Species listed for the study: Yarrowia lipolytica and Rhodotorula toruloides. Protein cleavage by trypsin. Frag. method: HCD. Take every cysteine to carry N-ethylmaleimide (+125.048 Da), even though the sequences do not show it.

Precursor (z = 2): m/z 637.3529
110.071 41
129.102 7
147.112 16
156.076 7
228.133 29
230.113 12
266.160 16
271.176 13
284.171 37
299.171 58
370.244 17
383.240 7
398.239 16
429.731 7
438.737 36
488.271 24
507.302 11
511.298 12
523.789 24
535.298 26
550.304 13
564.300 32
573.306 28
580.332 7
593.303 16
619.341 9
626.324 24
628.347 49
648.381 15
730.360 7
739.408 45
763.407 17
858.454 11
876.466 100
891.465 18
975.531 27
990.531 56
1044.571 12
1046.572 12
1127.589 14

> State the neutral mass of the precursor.
From (m/z − 1.00728) × 2 we get 1272.691 Da.

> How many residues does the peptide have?
The peptide has 12 residues.

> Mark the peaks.
imm(H) at 110.071, y_1-H2O at 129.102, y_1 at 147.112, b_3 at 228.133, y_2-H2O at 266.160, a_4 at 271.176, y_2 at 284.171, b_4 at 299.171, a_5 at 370.244, y_3 at 383.240, b_5 at 398.239, y_7-H2O++ at 429.731, y_7++ at 438.737, y_8++ at 488.271, a_6 at 507.302, y_4 at 511.298, y_9++ at 523.789, b_6 at 535.298, b_11++ at 564.300, y_10++ at 580.332, y_5 at 626.324, prec-H2O++ at 628.347, b_7 at 648.381, y_6 at 739.408, b_8 at 763.407, y_7-H2O at 858.454, y_7 at 876.466, b_9 at 891.465, y_8 at 975.531, b_10 at 990.531, y_9 at 1046.572, b_11 at 1127.589

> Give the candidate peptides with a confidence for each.
GGLAVHLDQVHK
Conf.: secure

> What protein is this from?
RHTO0S03e05622g1_1 (RHTO0S_03e05622g, A0A061AKW3, Rhodotorula toruloides), residues 52 to 63; the same sequence is also encoded elsewhere (other genes: 2).